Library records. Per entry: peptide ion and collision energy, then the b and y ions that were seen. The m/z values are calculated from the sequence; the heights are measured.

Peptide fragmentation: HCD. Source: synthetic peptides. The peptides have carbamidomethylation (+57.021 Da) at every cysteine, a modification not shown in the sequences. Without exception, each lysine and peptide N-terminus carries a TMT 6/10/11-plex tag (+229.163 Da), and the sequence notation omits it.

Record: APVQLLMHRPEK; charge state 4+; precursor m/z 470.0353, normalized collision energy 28
299.182 2 y5 3+
301.207 38 b1
301.689 2 y3 2+
342.862 5 y6 3+
376.276 2 y1
379.740 5 y4 2+
380.557 11 y7 3+
398.260 6 b2
418.251 8 y8 3+
448.269 39 y5 2+
460.938 3 y9 3+
497.328 54 b3
513.789 97 y6 2+
570.331 100 y7 2+
602.371 6 y3
625.387 43 b4
626.873 81 y8 2+
690.903 17 y9 2+
738.471 14 b5
851.555 2 b6

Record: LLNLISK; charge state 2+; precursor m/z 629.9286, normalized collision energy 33
343.254 100 b1
376.276 26 y1
456.338 69 b2
463.308 83 y2
570.381 49 b3
576.392 63 y3
683.465 54 b4
689.476 29 y4
796.549 40 b5
803.519 57 y5
883.581 9 b6
916.603 51 y6

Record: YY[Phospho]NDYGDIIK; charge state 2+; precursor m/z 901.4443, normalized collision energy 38
376.276 100 y1
393.234 32 b1
489.360 33 y2
602.444 45 y3
636.263 11 b2
717.471 7 y4
750.306 10 b3
774.492 15 y5
865.333 48 b4
937.556 23 y6
1028.396 8 b5
1052.583 3 y7
1085.418 5 b6
1166.625 5 y8
1200.445 42 b7
1313.529 9 b8
1409.655 5 y9
1426.613 6 b9

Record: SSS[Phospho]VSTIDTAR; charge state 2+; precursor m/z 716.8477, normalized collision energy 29
175.119 35 y1
246.156 8 y2
317.202 15 b1
347.204 100 y3
404.234 8 b2
462.231 12 y4
571.233 3 b3
575.315 6 y5
676.362 19 y6
757.333 2 b5
763.394 18 y7
862.463 26 y8
1086.492 15 b8

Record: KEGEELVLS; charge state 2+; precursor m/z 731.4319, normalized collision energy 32
219.134 5 y2
451.771 6 b4 2+
516.292 61 b5 2+
572.834 100 b6 2+
587.428 2 b1
622.369 84 b7 2+
678.911 20 b8 2+
1031.577 4 b5
1144.661 5 b6
1243.730 3 b7

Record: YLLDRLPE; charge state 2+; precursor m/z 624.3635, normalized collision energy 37
245.113 79 y2
358.197 5 y3
393.234 28 b1
445.768 100 b5 2+
502.311 22 b6 2+
506.318 35 b2
514.298 54 y4
550.837 11 b7 2+
619.402 31 b3
629.325 9 y5
734.429 61 b4
742.409 16 y6
855.493 35 y7
890.530 5 b5
1003.614 3 b6

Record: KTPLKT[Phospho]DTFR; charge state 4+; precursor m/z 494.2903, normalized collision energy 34
175.119 65 y1
294.218 32 b1 2+
322.187 12 y2
344.742 45 b2 2+
419.295 19 b5 3+
423.235 100 y3
449.810 6 b4 2+
479.633 5 b6 3+
517.975 28 b7 3+
538.262 21 y4
551.658 4 b8 3+
600.681 9 b9 3+